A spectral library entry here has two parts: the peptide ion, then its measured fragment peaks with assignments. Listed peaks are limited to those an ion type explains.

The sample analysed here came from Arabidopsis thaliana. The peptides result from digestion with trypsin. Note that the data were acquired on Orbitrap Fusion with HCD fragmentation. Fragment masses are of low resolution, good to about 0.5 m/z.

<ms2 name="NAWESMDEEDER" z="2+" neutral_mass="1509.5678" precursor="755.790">
<productMz>304.23 355.27 372.25 373.17 419.30 484.35 501.24 548.28 677.52 747.09 792.42 793.36 923.57 924.74 992.55 1010.57 1011.61 1121.58 1139.70 1140.79 1325.75 1326.84</productMz>
<intensity>0.327 0.092 0.356 0.037 0.035 0.050 0.054 0.106 0.209 0.055 0.218 0.057 0.190 0.141 0.043 1.000 0.367 0.148 0.656 0.287 0.281 0.165</intensity>
<ion>"y2" "b3-17" "b3" "b3 iso1" "y3" "b4-17" "b4" "y4" "y5" "precursor-18^2+" "y6" "y6 iso1" "y7" "y7 iso1" "y8-18" "y8" "y8 iso1" "y9-18" "y9" "y9 iso1" "y10" "y10 iso1"</ion>
</ms2>
Confidence: 99%

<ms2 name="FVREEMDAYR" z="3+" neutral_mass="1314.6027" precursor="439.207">
<productMz>219.23 247.12 321.24 331.26 338.22 385.34 403.29 409.34 410.36 448.29 504.44 506.39 514.35 524.30 532.42 535.51 576.05 584.85 643.47 655.42 656.38 661.47 662.41 784.50 907.58 913.56</productMz>
<intensity>0.329 0.079 0.177 0.068 0.294 0.068 0.101 1.000 0.192 0.093 0.089 0.075 0.147 0.832 0.126 0.668 0.250 0.677 0.069 0.214 0.103 0.997 0.338 0.076 0.082 0.120</intensity>
<ion>"a2" "b2" "y2-17" "b5^2+" "y2" "b3-18" "b3" "y3" "y3 iso1" "y7-18^2+" "a4" "y4-18" "b4-18" "y4" "b4" "y8^2+" "y9-18^2+" "y9^2+" "b5-18" "y5" "y5 iso1" "b5" "b5 iso1" "y6" "b7" "y7"</ion>
</ms2>
Confidence: 99%